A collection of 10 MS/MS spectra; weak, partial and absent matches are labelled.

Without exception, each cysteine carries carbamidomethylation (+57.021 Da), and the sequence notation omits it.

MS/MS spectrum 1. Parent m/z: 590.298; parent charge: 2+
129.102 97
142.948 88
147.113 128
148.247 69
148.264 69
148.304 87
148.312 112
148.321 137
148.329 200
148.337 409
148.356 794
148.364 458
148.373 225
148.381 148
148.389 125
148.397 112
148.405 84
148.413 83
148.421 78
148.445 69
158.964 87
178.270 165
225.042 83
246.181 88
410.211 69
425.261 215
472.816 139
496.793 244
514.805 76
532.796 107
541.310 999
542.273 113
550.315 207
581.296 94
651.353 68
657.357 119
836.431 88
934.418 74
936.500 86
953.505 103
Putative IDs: no confident match

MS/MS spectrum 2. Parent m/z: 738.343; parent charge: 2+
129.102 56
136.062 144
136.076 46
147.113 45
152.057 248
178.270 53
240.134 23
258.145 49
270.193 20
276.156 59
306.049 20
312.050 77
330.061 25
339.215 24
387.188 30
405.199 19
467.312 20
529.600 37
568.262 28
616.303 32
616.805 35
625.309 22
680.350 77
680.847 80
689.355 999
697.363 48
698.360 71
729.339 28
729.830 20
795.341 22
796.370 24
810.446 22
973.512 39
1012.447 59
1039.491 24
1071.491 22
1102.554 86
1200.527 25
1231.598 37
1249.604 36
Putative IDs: {"RIS[Phospho]KDDLYEEK": 0.99}
Annotated peaks:
129.102 56 y1-H2O
136.062 144 ?
136.076 46 immonium Y
147.113 45 y1
152.057 248 ?
178.270 53 ?
240.134 23 ?
258.145 49 y2-H2O
270.193 20 b2
276.156 59 y2
306.049 20 ?
312.050 77 ?
330.061 25 ?
339.215 24 b3-H3PO4
387.188 30 y3-H2O
405.199 19 y3
467.312 20 b4-H3PO4
529.600 37 ?
568.262 28 y4
616.303 32 b10-H3PO4^2
616.805 35 b10-H3PO4^2+i
625.309 22 ?
680.350 77 ?
680.847 80 ?
689.355 999 prec-H3PO4^2
697.363 48 b6-H3PO4
698.360 71 ?
729.339 28 prec-H2O^2
729.830 20 prec-NH3^2
795.341 22 b6
796.370 24 y6
810.446 22 b7-H3PO4
973.512 39 b8-H3PO4
1012.447 59 ?
1039.491 24 y8
1071.491 22 b8
1102.554 86 b9-H3PO4
1200.527 25 b9
1231.598 37 b10-H3PO4
1249.604 36 ?

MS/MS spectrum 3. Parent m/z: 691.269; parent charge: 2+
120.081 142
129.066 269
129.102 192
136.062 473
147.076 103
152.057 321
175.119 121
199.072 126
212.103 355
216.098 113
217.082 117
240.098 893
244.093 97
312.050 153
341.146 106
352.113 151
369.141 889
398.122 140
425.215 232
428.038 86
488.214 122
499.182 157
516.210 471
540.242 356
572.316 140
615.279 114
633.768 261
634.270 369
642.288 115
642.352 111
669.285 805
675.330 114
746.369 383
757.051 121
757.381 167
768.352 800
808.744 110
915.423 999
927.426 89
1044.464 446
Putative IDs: {"[Acetyl]-S[Phospho]QEFVEDYSR": 0.99}
Annotated peaks:
120.081 142 immonium F
129.066 269 ?
129.102 192 ?
136.062 473 ?
147.076 103 ?
152.057 321 ?
175.119 121 y1
199.072 126 ?
212.103 355 ?
216.098 113 ?
217.082 117 ?
240.098 893 b2-H3PO4
244.093 97 ?
312.050 153 ?
341.146 106 ?
352.113 151 ?
369.141 889 b3-H3PO4
398.122 140 ?
425.215 232 y3
428.038 86 ?
488.214 122 ?
499.182 157 ?
516.210 471 b4-H3PO4
540.242 356 y4
572.316 140 ?
615.279 114 b5-H3PO4
633.768 261 ?
634.270 369 ?
642.288 115 ?
642.352 111 ?
669.285 805 y5
675.330 114 ?
746.369 383 ?
757.051 121 ?
757.381 167 ?
768.352 800 y6
808.744 110 ?
915.423 999 y7
927.426 89 ?
1044.464 446 y8

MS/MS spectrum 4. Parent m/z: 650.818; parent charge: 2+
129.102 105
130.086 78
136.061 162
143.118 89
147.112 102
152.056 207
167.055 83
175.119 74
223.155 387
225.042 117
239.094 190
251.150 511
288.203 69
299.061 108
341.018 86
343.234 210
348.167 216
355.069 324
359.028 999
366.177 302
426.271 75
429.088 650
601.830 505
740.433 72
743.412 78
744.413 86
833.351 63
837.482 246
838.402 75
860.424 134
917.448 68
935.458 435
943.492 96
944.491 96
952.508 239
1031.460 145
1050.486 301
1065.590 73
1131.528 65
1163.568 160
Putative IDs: {"HLDPSLNT[Phospho]PVK": 0.90, "HLDPS[Phospho]LNTPVK": 0.05}
Same sequence; the site is what is uncertain.
Annotated peaks, assuming the first:
129.102 105 y1-H2O
130.086 78 y1-NH3
136.061 162 ?
143.118 89 ?
147.112 102 y1
152.056 207 ?
167.055 83 ?
175.119 74 ?
223.155 387 a2
225.042 117 ?
239.094 190 ?
251.150 511 b2
288.203 69 ?
299.061 108 ?
341.018 86 ?
343.234 210 y3
348.167 216 b3-H2O
355.069 324 ?
359.028 999 ?
366.177 302 b3
426.271 75 y4-H3PO4
429.088 650 ?
601.830 505 prec-H3PO4^2
740.433 72 y7-H3PO4
743.412 78 ?
744.413 86 ?
833.351 63 ?
837.482 246 y8-H3PO4
838.402 75 y7
860.424 134 b8-H3PO4
917.448 68 y8-H2O
935.458 435 y8
943.492 96 ?
944.491 96 ?
952.508 239 y9-H3PO4
1031.460 145 ?
1050.486 301 y9
1065.590 73 y10-H3PO4
1131.528 65 ?
1163.568 160 y10

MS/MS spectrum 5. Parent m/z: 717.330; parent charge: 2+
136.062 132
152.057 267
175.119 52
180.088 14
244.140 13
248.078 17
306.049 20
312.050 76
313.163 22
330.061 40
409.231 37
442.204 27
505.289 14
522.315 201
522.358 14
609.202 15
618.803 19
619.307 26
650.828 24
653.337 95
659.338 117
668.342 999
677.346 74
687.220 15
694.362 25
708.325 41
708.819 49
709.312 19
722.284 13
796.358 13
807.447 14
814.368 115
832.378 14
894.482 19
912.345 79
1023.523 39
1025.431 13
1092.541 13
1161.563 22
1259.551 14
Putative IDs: {"RSS[Phospho]ESIGDLPHR": 0.95}
Annotated peaks:
136.062 132 ?
152.057 267 ?
175.119 52 y1
180.088 14 ?
244.140 13 b2
248.078 17 ?
306.049 20 ?
312.050 76 ?
313.163 22 b3-H3PO4
330.061 40 ?
409.231 37 y3
442.204 27 b4-H3PO4
505.289 14 y4-NH3
522.315 201 y4
522.358 14 ?
609.202 15 b5-H2O
618.803 19 ?
619.307 26 ?
650.828 24 ?
653.337 95 ?
659.338 117 ?
668.342 999 prec-H3PO4^2
677.346 74 ?
687.220 15 ?
694.362 25 y6
708.325 41 prec-H2O^2
708.819 49 prec-NH3^2
709.312 19 prec-NH3^2+i
722.284 13 b6-H2O
796.358 13 ?
807.447 14 y7
814.368 115 b8-H3PO4
832.378 14 ?
894.482 19 y8
912.345 79 b8
1023.523 39 y9
1025.431 13 b9
1092.541 13 y10-H3PO4
1161.563 22 b11-H3PO4
1259.551 14 b11

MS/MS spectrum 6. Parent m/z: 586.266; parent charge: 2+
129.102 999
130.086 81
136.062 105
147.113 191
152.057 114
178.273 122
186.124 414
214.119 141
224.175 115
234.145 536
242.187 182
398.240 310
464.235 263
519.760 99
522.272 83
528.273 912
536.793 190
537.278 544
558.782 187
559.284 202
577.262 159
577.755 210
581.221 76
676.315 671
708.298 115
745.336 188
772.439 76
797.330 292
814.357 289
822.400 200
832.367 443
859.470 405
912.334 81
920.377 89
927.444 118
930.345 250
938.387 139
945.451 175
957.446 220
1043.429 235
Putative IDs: {"KLSS[Phospho]PDTESK": 0.95}
Annotated peaks:
129.102 999 y1-H2O
130.086 81 y1-NH3
136.062 105 ?
147.113 191 y1
152.057 114 ?
178.273 122 ?
186.124 414 ?
214.119 141 ?
224.175 115 b2-H2O
234.145 536 y2
242.187 182 b2
398.240 310 b4-H3PO4
464.235 263 y4
519.760 99 ?
522.272 83 ?
528.273 912 ?
536.793 190 ?
537.278 544 prec-H3PO4^2
558.782 187 ?
559.284 202 ?
577.262 159 prec-H2O^2
577.755 210 prec-NH3^2
581.221 76 ?
676.315 671 y6
708.298 115 b6
745.336 188 y7-H3PO4
772.439 76 ?
797.330 292 ?
814.357 289 ?
822.400 200 ?
832.367 443 y8-H3PO4
859.470 405 ?
912.334 81 y8-H2O
920.377 89 b8-H2O
927.444 118 b9-H3PO4
930.345 250 y8
938.387 139 b8
945.451 175 y9-H3PO4
957.446 220 ?
1043.429 235 y9

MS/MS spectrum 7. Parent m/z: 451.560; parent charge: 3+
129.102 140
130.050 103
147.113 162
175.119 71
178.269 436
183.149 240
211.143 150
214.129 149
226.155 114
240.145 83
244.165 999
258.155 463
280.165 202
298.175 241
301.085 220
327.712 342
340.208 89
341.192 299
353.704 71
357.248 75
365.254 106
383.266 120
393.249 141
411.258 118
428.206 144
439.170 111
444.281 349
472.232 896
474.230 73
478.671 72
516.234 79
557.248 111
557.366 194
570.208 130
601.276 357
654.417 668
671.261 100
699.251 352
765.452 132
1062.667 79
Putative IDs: {"RTT[Phospho]MEPLSIPK": 0.55, "RT[Phospho]TMEPLSIPK": 0.45}
Same sequence; the site is what is uncertain.
Annotated peaks, assuming the first:
129.102 140 y1-H2O
130.050 103 ?
147.113 162 y1
175.119 71 ?
178.269 436 ?
183.149 240 internal PL-CO
211.143 150 internal PL
214.129 149 y4-NH3^2
226.155 114 y2-H2O
240.145 83 b2-H2O
244.165 999 y2
258.155 463 b2
280.165 202 internal PLS-H2O
298.175 241 internal PLS
301.085 220 ?
327.712 342 y6^2
340.208 89 ?
341.192 299 b3-H3PO4
353.704 71 ?
357.248 75 y3
365.254 106 ?
383.266 120 ?
393.249 141 ?
411.258 118 internal PLSI
428.206 144 ?
439.170 111 b3
444.281 349 y4
472.232 896 b4-H3PO4
474.230 73 ?
478.671 72 ?
516.234 79 ?
557.248 111 ?
557.366 194 y5
570.208 130 b4
601.276 357 b5-H3PO4
654.417 668 y6
671.261 100 a5
699.251 352 b5
765.452 132 y7-H2O
1062.667 79 ?

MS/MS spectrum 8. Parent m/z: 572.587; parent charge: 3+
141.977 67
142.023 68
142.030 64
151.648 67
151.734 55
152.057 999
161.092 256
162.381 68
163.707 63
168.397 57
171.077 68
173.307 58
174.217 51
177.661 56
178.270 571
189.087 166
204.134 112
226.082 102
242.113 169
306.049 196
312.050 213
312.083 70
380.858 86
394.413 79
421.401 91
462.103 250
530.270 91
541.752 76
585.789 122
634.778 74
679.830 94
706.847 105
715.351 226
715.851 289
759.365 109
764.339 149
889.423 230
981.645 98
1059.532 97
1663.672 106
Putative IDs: unassigned

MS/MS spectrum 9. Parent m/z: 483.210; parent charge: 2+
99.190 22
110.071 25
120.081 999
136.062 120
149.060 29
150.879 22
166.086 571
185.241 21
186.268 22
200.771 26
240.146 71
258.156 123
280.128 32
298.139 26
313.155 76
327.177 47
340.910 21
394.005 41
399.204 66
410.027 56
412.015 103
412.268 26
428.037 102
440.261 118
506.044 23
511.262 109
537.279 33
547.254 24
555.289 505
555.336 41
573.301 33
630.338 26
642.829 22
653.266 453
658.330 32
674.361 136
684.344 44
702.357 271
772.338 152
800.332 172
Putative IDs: {"RTS[Phospho]LDFF": 0.95, "RT[Phospho]SLDFF": 0.05}
Same sequence; the site is what is uncertain.
Annotated peaks, assuming the first:
99.190 22 ?
110.071 25 ?
120.081 999 immonium F
136.062 120 ?
149.060 29 ?
150.879 22 ?
166.086 571 y1
185.241 21 ?
186.268 22 ?
200.771 26 ?
240.146 71 b2-H2O
258.156 123 b2
280.128 32 ?
298.139 26 ?
313.155 76 y2
327.177 47 b3-H3PO4
340.910 21 ?
394.005 41 ?
399.204 66 ?
410.027 56 ?
412.015 103 ?
412.268 26 ?
428.037 102 ?
440.261 118 b4-H3PO4
506.044 23 ?
511.262 109 ?
537.279 33 ?
547.254 24 ?
555.289 505 b5-H3PO4
555.336 41 ?
573.301 33 ?
630.338 26 ?
642.829 22 ?
653.266 453 b5
658.330 32 ?
674.361 136 ?
684.344 44 ?
702.357 271 b6-H3PO4
772.338 152 a6
800.332 172 b6

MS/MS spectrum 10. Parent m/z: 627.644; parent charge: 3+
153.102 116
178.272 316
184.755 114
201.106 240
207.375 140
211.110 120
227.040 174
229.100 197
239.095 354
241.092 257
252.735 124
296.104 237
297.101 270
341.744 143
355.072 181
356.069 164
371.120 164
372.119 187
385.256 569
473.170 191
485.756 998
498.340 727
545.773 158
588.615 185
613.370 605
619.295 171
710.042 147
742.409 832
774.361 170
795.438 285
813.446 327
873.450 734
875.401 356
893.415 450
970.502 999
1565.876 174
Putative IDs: unknown

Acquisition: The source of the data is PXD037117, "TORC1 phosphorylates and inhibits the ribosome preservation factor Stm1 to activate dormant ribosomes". The study covers Saccharomyces cerevisiae and Homo sapiens. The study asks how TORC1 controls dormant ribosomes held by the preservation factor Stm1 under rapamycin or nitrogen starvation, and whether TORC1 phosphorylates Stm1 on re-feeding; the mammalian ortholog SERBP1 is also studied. Measured on Orbitrap Fusion Lumos.